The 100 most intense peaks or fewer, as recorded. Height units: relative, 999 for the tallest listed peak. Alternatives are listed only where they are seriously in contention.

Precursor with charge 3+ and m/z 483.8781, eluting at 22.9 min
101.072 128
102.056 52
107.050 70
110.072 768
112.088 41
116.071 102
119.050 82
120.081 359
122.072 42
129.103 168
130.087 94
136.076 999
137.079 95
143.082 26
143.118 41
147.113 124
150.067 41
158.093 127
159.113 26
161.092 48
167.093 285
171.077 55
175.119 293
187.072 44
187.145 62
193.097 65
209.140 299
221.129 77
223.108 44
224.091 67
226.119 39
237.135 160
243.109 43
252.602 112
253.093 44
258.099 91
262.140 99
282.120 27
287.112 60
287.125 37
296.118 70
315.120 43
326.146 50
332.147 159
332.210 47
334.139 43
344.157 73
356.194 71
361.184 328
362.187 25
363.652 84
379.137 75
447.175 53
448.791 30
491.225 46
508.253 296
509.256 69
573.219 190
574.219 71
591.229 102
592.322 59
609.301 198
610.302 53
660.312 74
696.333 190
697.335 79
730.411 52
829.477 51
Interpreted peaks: 136.076 [imm(Y)] | 110.072 [imm(H)] | 120.081 [imm(F)] | 361.184 [y3] | 508.253 [y4] | 175.119 [y1] | 167.093 [a1] | 609.301 [y5] | 573.219 [b5-H2O] | 696.333 [y6] | 332.147 [b2] | 158.093 [y1-NH3] | 252.602 [b4^2] | 591.229 [b5] | 137.079 [imm(Y)+i] | 697.335 [y6+i] | 344.157 [y3-NH3] | 574.219 [b5-H2O+i] | 296.118 [b5^2] | 509.256 [y4+i] | 224.091 [b3^2] | 287.112 [b5-H2O^2] | 447.175 [b3] | 610.302 [y5+i] | 102.056 [imm(E)] | 491.225 [y4-NH3] | 187.072 [int GE] | 253.093 [int HD] | 334.139 [int FGE] | 112.088 [imm(R-NH3)] | 362.187 [y3+i]
Peptide matches:
  (cam)-HHDGSYSTFGER (prob. 45%)
  HH(cam)DGSYSTFGER (prob. 15%)
  H(cam)HDGSYSTFGER (prob. 10%)
Neutral mass: 1448.612 Da

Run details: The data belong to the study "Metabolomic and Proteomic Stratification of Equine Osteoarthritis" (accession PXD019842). The sample comes from Equus caballus. The sample: material: synovial fluid; extract: native (no depletion). The peptides come from proteins digested with trypsin. Which instrument? Q Exactive.